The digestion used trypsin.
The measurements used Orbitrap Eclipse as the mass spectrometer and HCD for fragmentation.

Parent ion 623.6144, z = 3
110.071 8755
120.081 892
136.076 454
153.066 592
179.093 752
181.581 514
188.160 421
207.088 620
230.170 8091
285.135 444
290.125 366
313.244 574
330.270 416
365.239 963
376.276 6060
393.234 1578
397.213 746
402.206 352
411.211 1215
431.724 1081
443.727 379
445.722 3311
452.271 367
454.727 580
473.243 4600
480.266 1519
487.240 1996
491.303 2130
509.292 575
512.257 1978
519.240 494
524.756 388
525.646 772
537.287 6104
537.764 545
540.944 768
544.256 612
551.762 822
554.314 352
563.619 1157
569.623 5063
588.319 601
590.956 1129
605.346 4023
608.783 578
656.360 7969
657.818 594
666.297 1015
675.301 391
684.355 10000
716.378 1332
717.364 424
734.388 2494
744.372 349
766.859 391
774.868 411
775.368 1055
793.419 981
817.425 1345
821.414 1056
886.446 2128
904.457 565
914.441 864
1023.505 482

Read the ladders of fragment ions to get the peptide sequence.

The precursor's neutral mass is 1867.821 Da, given m/z 623.6144 and charge 3+.

y series, reading in from the C-terminus, initial value water plus a proton (19.018):
y1 376.276: +357.258 = K(+229.16)
y2 491.303: +115.027 = D
y3 605.346: +114.043 = N
y4 734.388: +129.042 = E
Mass difference, last y ion to MH+: 1134.44 = residues not identified by this step

The b series goes from the N-terminus, and its starting value is a proton (1.007):
b1 393.234: +392.227 = Y with the terminal +229.16
b2 480.266: +87.032 = S
b3 537.287: +57.021 = G
b4 684.355: +147.068 = F
b5 821.414: +137.059 = H

From b 821.414, y 734.388 and the neutral mass: 314.03 = residues not identified by this step

So far the sequence reads [TMT6plex]-YSGFH[314.03 Da]ENDK[TMT6plex], with masses in place of the unread parts.

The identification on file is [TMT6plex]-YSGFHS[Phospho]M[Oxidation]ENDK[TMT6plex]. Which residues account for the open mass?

314.03 = S[Phospho]M[Oxidation] (calculated 314.034)
Its calculated mass is 1867.822 Da, and the precursor gives 1867.821.

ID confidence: very strong
Interpreted peaks: {"y1": 376.276, "y2": 491.303, "y3": 605.346, "y4": 734.388, "b1": 393.234, "b2": 480.266, "b3": 537.287, "b4": 684.355, "b5": 821.414, "b5²⁺": 411.211, "y3-NH3": 588.319, "y4-H2O": 716.378, "y4-NH3": 717.364, "y5-CH4SO": 817.425, "y7-H3PO4²⁺": 544.256, "b5-H2O²⁺": 402.206, "b6-H3PO4²⁺": 445.722, "b7-H3PO4²⁺": 519.240, "a1": 365.239, "a2": 452.271, "a3": 509.292, "a4": 656.360, "a5": 793.419, "precursor-H3PO4³⁺": 590.956, "int. FH": 285.135, "imm(H)": 110.071, "imm(F)": 120.081, "imm(Y)": 136.076, "intact tag": 230.170}